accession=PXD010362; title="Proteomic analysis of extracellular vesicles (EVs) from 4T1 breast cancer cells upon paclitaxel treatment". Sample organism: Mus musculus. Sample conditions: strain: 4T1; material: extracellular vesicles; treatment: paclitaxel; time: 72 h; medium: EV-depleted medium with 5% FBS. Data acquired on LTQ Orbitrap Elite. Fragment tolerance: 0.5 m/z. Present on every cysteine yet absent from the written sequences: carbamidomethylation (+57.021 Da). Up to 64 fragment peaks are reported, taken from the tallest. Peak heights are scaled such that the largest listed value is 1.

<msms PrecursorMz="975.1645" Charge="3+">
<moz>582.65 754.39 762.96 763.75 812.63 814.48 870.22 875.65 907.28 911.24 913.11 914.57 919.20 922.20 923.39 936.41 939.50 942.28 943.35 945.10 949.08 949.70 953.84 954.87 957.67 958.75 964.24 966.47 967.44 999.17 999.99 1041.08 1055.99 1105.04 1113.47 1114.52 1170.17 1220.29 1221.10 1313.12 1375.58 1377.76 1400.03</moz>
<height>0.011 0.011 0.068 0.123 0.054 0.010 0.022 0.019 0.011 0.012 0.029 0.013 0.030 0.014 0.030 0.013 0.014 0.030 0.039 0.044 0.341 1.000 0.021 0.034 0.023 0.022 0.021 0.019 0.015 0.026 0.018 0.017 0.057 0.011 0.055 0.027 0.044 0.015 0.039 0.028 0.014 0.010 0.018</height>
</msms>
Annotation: nothing assigned
First choice: unknown
Measured neutral mass: 2922.472 Da